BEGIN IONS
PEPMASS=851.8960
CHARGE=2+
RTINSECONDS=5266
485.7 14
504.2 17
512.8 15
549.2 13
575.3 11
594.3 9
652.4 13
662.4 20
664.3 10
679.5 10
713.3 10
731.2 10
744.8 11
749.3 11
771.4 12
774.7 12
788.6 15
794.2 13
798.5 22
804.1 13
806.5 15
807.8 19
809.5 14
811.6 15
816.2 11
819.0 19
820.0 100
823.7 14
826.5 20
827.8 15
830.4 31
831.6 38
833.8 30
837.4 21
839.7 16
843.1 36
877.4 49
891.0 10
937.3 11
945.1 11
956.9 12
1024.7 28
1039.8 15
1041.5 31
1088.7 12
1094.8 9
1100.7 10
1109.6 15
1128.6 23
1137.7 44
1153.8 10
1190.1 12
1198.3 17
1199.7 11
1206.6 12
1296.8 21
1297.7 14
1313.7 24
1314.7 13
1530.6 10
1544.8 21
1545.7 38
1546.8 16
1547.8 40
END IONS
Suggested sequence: [TMT6plex]-C[Carbamidomethyl]NASSQFLC[Carbamidomethyl]SSGR (99%)
Modified residues: a TMT 6/10/11-plex tag on the N-terminus, carbamidomethylation on C1 and carbamidomethylation on C9
Formula: C65[13C]4H112N21[15N]O24S2
Calculated monoisotopic mass: 1701.7766 Da
Precursor mass error: +0.5 ppm
Explained intensity: 26%
Cleavages seen: 8 of 12
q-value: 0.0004
Source protein: Prolow-density lipoprotein receptor-related protein 1 (Lrp1, Q91ZX7)
Protein's organism: Mus musculus
Neutral mass: 1701.777 Da
Order taken from the database: C9-R13
Ions assigned: 877.4 (b6); 1137.7 (b8); 843.1 (precursor-H2O 2+); 1041.5 (y9); 1313.7 (y12); 1128.6 (y10); 826.5 (y7); 662.4 (b4); 1314.7 (y12 13C); 549.2 (y5-NH3); 575.3 (b3); 1199.7 (y11); 749.3 (b5); 679.5 (y6)

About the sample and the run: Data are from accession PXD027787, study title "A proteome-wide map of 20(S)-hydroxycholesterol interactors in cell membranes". Derived from Mus musculus. The protease used was trypsin. The fragmentation method was CID. Low-resolution MS/MS; allow 0.5 m/z on fragment masses.